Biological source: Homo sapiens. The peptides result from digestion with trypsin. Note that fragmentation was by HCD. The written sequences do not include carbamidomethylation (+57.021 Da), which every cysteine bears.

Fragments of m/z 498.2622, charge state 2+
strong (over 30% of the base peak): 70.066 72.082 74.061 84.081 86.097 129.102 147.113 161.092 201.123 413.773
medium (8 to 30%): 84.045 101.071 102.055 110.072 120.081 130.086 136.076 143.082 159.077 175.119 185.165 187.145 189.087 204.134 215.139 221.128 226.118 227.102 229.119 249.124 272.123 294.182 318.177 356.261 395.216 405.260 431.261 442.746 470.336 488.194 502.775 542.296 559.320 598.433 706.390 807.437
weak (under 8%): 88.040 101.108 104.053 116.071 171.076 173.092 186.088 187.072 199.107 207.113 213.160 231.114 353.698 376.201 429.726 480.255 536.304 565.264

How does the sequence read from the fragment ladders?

Neutral mass 994.510 Da (precursor m/z 498.2622, 2+).

y series, read from the C-terminus, starting from water plus a proton (19.018):
y1 147.113: +128.095 = K
y2 204.134: +57.021 = G
y3 318.177: +114.043 = N
y4 431.261: +113.084 = L/I
y5 559.320: +128.059 = Q
y6 706.390: +147.070 = F
y7 807.437: +101.047 = T
How far from the last y ion to MH+? 188.08 = perhaps G + M, or S + T (order unknown)

Starting from a proton (1.007), the b series reads from the N-terminus:
b2 189.087: +188.080 = perhaps G + M, or S + T (order unknown)
b? 565.264: +376.177 = a gap of unknown composition

Putting the steps together: {188.080}TFQLNGK. This is not a full sequence. L stands for leucine or isoleucine, which have the same mass.

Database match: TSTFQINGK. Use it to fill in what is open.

188.080 Da is TS, whose residues add up to 188.080.
The peptide's calculated mass is 994.508 Da.

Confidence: high, 99%
Peak annotations: 74.061 [a1], 84.045 [imm. Q-NH3], 84.081 [imm. K-NH3], 86.097 [imm. L/I], 101.071 [imm. Q], 101.108 [imm. K], 120.081 [imm. F], 129.102 [y1-H2O], 130.086 [y1-NH3], 147.113 [y1], 161.092 [a2], 171.076 [b2-H2O], 189.087 [b2], 204.134 [y2], 272.123 [b3-H2O], 318.177 [y3], 353.698 [y6²⁺], 395.216 [y7-H2O²⁺], 431.261 [y4], 542.296 [y5-NH3], 559.320 [y5], 565.264 [b5], 706.390 [y6], 807.437 [y7]